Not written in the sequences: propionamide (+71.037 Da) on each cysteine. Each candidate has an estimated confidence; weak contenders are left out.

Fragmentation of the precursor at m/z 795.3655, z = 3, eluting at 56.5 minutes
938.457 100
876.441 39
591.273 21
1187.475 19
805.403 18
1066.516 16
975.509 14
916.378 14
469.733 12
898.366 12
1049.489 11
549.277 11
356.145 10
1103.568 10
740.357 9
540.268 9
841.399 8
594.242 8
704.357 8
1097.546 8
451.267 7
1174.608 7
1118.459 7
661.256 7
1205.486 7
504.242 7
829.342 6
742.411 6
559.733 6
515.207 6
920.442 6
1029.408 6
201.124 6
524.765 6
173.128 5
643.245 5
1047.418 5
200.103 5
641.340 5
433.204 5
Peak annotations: 451.27 = y3; 740.36 = y6; 841.40 = y7; 938.46 = y8; 469.73 = y8^2; 1066.52 = y9; 661.26 = b6; 829.34 = b8; 916.38 = b9; 1047.42 = b10; 1118.46 = b11; 559.73 = b11^2; 1205.49 = b12; 920.44 = y8-H2O; 1049.49 = y9-NH3; 643.25 = b6-H2O; 898.37 = b9-H2O; 1029.41 = b10-H2O; 515.21 = b10-H2O^2; 1187.48 = b12-H2O; 594.24 = b12-H2O^2; 173.13 = int SL-CO; 201.12 = int SL
Likeliest peptide: DSFHSSPASMASLQPTSSDIYR
Posterior probability: 99%
Molecular formula: C101H154N28O37S
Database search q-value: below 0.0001
Source protein: DAB adaptor protein 2 (DAB2, F1N371)
Position in protein: 739-760
Measured neutral mass: 2383.075 Da

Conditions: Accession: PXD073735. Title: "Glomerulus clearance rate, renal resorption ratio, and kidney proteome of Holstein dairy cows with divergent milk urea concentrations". Sample species: Bos taurus. Recorded for this sample: strain: German Holstein; material: kidney cortex and medulla; medium: total mixed ration, 15% crude protein. Proteins were digested with trypsin. The mass spectrometer was Q Exactive HF.